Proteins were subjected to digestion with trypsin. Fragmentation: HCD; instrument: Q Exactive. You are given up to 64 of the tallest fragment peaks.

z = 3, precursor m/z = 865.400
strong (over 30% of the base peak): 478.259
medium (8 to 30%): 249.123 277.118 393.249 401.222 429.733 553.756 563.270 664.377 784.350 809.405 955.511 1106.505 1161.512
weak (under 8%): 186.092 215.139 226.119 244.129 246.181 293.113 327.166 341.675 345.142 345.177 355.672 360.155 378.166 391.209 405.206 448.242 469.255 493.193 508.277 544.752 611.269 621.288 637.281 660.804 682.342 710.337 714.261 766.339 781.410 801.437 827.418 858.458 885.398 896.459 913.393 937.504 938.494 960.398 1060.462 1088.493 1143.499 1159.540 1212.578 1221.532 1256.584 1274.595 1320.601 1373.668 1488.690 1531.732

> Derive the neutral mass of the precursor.
By the relation M = (m/z − 1.00728) × 3, M is 2593.178 Da.

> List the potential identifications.
FETDKYEFTIVDC(+47.98)PGHRDFVK
Reliability: fairly high, 90%
Other possibilities: none found

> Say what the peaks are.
{"478.259": "y8++", "955.511": "y8+", "249.123": "a2+", "277.118": "b2+", "553.756": "y9++", "664.377": "y5+", "1106.505": "y9+", "393.249": "y3+", "401.222": "y6++", "429.733": "y7++", "563.270": "internal PGHRD", "784.350": "b6+", "1161.512": "b9+", "246.181": "y2+", "469.255": "y8-H2O++", "1488.690": "b12+", "858.458": "y7+", "913.393": "b7+", "508.277": "y4+", "710.337": "internal PGHRDF", "1060.462": "b8+", "1221.532": "y10+", "1320.601": "y11+", "801.437": "y6+", "1143.499": "b9-H2O+", "766.339": "b6-H2O+", "1274.595": "b10+", "448.242": "internal PGHR", "345.177": "internal TDK", "293.113": "internal YE", "378.166": "b3+", "885.398": "a7+", "244.129": "internal DK", "493.193": "b4+", "1256.584": "b10-H2O+", "621.288": "b5+", "660.804": "y11++", "1373.668": "b11+", "1088.493": "y9-H2O+", "611.269": "y10++", "1159.540": "y19++", "215.139": "internal TI", "360.155": "b3-H2O+", "937.504": "y8-H2O+", "327.166": "internal TDK-H2O", "544.752": "y9-H2O++"}

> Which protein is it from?
Elongation factor 1-alpha (tuf, O27132, Methanothermobacter thermautotrophicus), residues 70 to 90.